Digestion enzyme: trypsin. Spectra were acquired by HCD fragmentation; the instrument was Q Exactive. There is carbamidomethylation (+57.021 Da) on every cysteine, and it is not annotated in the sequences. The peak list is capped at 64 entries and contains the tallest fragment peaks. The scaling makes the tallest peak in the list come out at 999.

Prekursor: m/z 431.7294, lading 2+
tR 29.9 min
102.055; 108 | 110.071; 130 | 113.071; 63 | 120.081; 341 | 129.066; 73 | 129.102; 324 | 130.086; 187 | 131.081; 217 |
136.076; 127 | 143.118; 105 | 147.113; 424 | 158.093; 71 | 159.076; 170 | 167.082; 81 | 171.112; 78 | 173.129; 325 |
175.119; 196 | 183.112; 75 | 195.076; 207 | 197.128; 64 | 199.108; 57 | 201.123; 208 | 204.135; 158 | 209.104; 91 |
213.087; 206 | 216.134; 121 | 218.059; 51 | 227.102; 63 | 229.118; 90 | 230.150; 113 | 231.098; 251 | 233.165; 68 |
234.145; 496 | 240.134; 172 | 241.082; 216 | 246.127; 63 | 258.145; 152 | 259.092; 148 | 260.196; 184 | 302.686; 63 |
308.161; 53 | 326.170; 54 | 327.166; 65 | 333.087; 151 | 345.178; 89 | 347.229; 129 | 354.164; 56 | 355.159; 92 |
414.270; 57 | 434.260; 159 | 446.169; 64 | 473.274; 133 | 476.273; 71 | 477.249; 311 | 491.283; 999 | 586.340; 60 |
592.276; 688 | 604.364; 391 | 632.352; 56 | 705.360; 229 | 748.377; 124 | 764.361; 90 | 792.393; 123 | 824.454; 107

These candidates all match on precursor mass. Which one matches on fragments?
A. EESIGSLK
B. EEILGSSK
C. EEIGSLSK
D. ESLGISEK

Option C: EEIGSLSK. Looking at matched b and y ions, we get 6 for A, 6 for B, 8 for C and 2 for D.

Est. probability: 0.99
Peak annotations:
491.283: y5
234.145: y2
147.113: y1
604.364: y6
129.102: y1-H2O
231.098: a2
241.082: b2-H2O
130.086: y1-NH3
240.134: internal IGS-H2O
434.260: y4
258.145: internal IGS
259.092: b2
473.274: y5-H2O
347.229: y3
216.134: y2-H2O
102.055: a1
345.178: internal GSLS
302.686: y6++
354.164: b3-H2O